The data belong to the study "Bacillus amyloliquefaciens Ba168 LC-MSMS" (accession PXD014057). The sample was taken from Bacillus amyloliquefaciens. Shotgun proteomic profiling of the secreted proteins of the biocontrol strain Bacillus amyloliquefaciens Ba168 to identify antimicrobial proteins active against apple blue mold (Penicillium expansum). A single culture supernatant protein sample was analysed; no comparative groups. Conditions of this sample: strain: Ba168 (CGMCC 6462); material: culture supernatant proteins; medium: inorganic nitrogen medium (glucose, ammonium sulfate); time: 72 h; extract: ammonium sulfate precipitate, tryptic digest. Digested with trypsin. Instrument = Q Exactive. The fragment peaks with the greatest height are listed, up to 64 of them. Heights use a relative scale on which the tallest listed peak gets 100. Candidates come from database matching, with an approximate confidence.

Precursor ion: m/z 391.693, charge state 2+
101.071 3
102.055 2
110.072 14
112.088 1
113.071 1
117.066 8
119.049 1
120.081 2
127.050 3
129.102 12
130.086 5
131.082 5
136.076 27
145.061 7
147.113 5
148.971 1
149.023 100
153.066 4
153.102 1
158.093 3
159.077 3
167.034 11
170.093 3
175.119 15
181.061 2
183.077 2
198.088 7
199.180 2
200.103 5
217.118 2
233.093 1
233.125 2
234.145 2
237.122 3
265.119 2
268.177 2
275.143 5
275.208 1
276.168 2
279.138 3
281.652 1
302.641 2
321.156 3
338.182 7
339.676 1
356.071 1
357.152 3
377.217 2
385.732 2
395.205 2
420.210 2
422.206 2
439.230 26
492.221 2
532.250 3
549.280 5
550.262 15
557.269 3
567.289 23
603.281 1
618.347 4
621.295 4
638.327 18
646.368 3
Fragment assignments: 101.071 imm(Q), 112.088 imm(R-NH3), 117.066 a2, 127.050 b2-H2O, 131.082 int. SA-CO, 136.076 imm(Y), 145.061 b2, 158.093 y1-NH3, 159.077 int. SA, 175.119 y1, 198.088 b3-H2O, 200.103 int. AQ, 237.122 int. TY-CO, 265.119 int. TY, 275.143 y4-H2O++, 321.156 y2-NH3, 338.182 y2, 422.206 y3-NH3, 439.230 y3, 549.280 y4-H2O, 550.262 y4-NH3, 567.289 y4, 621.295 y5-NH3, 638.327 y5
ID: GSAQTYR, probability 0.99
Monoisotopic mass: 781.3719 Da
Share of listed intensity explained: 48%
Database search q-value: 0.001
Source protein: IseA DL-endopeptidase inhibitor family protein (PV946_00025, A0AAP3YBX0)
Protein positions: 140-146
Precursor neutral mass: 781.371 Da
Order not fixed by the main ion series: G1-S2